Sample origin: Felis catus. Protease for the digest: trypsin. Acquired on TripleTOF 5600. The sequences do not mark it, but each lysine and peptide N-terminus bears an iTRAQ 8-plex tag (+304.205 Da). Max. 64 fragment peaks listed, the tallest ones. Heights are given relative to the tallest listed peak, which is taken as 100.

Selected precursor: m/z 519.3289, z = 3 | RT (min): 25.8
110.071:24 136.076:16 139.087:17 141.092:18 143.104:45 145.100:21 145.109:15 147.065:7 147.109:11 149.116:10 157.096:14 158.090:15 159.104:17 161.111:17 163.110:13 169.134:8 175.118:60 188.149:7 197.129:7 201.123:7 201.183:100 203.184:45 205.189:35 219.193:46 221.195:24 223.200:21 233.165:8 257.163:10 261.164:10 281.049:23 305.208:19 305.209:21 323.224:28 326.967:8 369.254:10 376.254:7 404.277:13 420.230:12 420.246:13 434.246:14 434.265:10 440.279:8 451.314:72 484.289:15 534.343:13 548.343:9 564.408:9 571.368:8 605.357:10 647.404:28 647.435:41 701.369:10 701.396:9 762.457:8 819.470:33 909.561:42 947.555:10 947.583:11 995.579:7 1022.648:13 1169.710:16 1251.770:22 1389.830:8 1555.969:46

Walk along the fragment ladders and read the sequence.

For precursor m/z 519.3289 and charge 3+: neutral mass 1554.965 Da.

y series (read from the C-terminus; start 19.018, water plus a proton):
y1 175.118: +156.100 = R
y ion 534.343: +359.225 = an unassigned stretch
y ion 647.435: +113.092 = L/I
y ion 762.457: +115.022 = D
y ion 819.470: +57.013 = G
Delta (MH+ - last y): 736.50 = K(+304.21) with the terminal +304.21

b series, read from the N-terminus, beginning at a proton (1.007):
b ion 909.561: +908.554 = an unassigned stretch
b ion 1022.648: +113.087 = L/I
b ion 1169.710: +147.062 = F
From: last b ion; to: whole peptide (MH+ - H2O); difference: 368.25 = an unassigned stretch

The complement of y 175.118 lies 212.15 from b 1169.710: a gap consistent with L/I + V

What the steps support is KGDLF<212.15>R; they leave the rest open. Any L could be I.

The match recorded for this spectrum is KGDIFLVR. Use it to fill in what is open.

Gap 212.15 -> LV (212.152)
Peptide mass: 1554.971 Da (calculated).

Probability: 99%
Fragment ions:
158.090  y1-NH3
175.118  y1
257.163  y2-NH3
369.254  b1²⁺
534.343  y4
647.435  y5
762.457  y6
819.470  y7
909.561  b3
1022.648  b4
1169.710  b5
1555.969  parent